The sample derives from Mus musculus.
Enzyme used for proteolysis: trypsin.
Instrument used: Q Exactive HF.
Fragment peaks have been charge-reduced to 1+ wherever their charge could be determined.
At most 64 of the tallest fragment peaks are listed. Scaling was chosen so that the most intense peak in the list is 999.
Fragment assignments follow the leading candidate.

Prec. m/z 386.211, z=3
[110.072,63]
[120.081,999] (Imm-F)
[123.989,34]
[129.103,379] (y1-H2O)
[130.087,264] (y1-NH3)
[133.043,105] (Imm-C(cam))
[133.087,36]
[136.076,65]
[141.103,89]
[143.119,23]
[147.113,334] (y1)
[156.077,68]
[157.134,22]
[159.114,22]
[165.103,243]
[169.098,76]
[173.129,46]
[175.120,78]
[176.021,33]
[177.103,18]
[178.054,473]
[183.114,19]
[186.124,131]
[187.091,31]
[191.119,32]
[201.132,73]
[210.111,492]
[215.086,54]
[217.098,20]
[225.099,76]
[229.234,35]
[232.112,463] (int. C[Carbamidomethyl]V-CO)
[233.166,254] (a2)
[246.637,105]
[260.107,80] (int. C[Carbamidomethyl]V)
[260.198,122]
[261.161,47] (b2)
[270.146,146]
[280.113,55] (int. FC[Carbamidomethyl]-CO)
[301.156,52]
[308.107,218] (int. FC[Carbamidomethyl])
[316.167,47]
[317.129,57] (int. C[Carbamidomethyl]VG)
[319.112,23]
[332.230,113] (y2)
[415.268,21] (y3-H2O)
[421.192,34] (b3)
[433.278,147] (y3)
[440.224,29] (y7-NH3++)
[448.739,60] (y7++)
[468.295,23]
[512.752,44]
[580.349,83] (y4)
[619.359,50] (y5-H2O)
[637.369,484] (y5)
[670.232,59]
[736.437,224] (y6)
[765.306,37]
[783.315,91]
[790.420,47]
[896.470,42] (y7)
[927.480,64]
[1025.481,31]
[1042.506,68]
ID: LFC[Carbamidomethyl]VGFTK[Carbamidomethyl]K
Match confidence: probable, 90%
PTMs: carbamidomethylation on C3 and carbamidomethylation on K8 | Share of listed intensity explained: 58% | Backbone bonds with an ion: 7 of 8 | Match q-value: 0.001 | Residues whose order the peaks leave open: L1-F2